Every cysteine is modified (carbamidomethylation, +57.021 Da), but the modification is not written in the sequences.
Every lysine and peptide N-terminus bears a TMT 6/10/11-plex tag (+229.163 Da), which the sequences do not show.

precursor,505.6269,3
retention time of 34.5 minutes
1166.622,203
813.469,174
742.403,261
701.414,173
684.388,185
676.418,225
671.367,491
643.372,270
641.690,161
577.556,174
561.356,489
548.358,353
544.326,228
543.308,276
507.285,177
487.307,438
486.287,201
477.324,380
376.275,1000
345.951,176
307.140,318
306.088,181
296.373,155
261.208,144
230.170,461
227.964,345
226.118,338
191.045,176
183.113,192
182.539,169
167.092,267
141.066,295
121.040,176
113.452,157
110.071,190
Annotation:
  376.28 y1
  477.32 y2
  548.36 y3
  676.42 y4
  486.29 b3
  543.31 b4
  671.37 b5
  742.40 b6
  643.37 a5
  230.17 whole tag
ID: QAGGQAPQATK 99%
Modifications: only the fixed ones
Molecular formula: C59[13C]8H113N17[15N]2O20
Precursor mass error: -2.0 ppm
Cleavages seen: 8 of 10
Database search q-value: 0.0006
Protein match: DNA repair endonuclease XPF (mei-9, Q24087)
Protein's organism: Drosophila melanogaster
Observed mass: 1513.859 Da
Residues whose order the peaks leave open: Q1-G3

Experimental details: organism=Drosophila melanogaster. The sample: material: embryos; time: 18-24 h after egg laying; extract: anti-HA immunoprecipitation; mixed conditions: BRWD3-HA IP and Oregon-R control IP, 3 replicates each. Digest: trypsin. Spectra from Orbitrap Fusion, fragmentation method HCD.